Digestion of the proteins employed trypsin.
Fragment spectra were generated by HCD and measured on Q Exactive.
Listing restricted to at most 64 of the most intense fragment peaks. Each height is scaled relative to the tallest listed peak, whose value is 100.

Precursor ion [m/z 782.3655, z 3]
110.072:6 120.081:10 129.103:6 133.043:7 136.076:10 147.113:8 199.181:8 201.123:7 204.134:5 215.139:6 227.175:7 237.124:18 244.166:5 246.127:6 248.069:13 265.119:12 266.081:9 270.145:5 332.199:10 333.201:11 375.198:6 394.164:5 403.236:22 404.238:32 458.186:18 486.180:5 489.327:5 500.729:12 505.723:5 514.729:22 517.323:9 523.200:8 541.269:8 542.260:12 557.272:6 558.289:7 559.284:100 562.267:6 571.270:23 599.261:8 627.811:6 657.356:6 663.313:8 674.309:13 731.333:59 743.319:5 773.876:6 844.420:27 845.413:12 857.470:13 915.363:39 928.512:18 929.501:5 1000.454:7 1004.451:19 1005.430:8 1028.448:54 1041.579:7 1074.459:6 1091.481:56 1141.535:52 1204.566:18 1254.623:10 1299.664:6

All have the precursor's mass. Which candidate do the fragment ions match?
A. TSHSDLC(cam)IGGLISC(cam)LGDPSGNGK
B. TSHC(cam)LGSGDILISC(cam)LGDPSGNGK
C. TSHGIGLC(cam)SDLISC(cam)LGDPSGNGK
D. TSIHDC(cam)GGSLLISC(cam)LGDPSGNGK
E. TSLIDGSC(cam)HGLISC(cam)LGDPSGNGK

(B)

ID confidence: 0.99
Labelled peaks: y1 = 147.113; y2 = 204.134; y4 = 375.198; y6 = 559.284; y7 = 674.309; y8 = 731.333; y9 = 844.420; y10 = 1004.451; y11 = 1091.481; y12 = 1204.566; y17^2 = 845.413; b4 = 486.180; b5 = 599.261; b7 = 743.319; b9 = 915.363; b9^2 = 458.186; b10 = 1028.448; b10^2 = 514.729; b11 = 1141.535; b11^2 = 571.270; b12 = 1254.623; b12^2 = 627.811; y1-H2O = 129.103; y6-H2O = 541.269; y6-NH3 = 542.260; y11-NH3 = 1074.459; b10-H2O^2 = 505.723; b11-H2O^2 = 562.267; a10 = 1000.454; internal IL-CO = 199.181; internal IS = 201.123; internal IL = 227.175; internal SC(cam) = 248.069; imm H = 110.072; imm C(cam) = 133.043